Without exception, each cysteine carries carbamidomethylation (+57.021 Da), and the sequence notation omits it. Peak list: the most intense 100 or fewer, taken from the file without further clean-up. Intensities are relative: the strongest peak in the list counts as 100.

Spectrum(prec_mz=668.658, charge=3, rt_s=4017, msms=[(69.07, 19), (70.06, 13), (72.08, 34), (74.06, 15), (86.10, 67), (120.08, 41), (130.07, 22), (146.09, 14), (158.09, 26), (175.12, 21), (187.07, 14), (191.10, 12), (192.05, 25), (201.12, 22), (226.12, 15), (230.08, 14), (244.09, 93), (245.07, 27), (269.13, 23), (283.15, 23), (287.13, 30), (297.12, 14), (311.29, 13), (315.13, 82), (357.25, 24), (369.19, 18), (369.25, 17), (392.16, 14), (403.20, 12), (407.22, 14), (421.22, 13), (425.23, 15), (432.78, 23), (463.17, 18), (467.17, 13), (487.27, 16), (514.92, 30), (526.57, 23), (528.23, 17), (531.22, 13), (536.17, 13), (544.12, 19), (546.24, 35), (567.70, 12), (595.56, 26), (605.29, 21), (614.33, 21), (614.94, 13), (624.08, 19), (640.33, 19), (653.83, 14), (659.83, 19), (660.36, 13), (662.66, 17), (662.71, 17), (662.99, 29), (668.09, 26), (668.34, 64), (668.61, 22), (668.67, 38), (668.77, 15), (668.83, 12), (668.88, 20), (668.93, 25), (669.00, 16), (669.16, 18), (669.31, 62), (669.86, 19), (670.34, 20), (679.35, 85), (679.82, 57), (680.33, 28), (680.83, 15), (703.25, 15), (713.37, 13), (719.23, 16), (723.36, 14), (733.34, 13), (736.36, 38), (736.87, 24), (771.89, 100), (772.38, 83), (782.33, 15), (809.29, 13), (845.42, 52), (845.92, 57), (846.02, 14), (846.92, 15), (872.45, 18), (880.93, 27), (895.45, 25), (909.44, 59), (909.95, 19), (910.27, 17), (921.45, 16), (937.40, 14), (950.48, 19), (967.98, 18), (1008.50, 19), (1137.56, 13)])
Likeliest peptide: ADGAFAISEDRWNEPLGR (prob. 0.90)
Modified residues: none
Chemical formula: C87H130N26O29
Measured neutral mass: 2002.952 Da
Peak labels: 771.89: y13(2+); 244.09: b3; 315.13: b4; 86.10: imm(L/I); 909.44: y16(2+); 845.92: y14(2+) M+1; 679.82: y11(2+); 845.42: y14(2+); 120.08: imm(F); 736.36: y12(2+); 287.13: a4; 662.99: prec-NH3(3+); 680.33: y11(2+) M+1; 880.93: y15(2+); 158.09: y1-NH3; 736.87: y12(2+) M+1; 175.12: y1; 909.95: y16(2+) M+1; 662.66: prec-H2O(3+); 680.83: y11(2+) M+2; 187.07: b2; 297.12: b4-H2O; 733.34: b8; 70.06: imm(P)

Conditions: The specimen is from Morus alba. Conditions of this sample: material: suspension culture cells; extract: total protein, phenol extraction, tryptic digest. The peptides come from proteins digested with trypsin. The fragmentation method was CID, and the measurements were made on 6550 iFunnel Q-TOF LC/MS.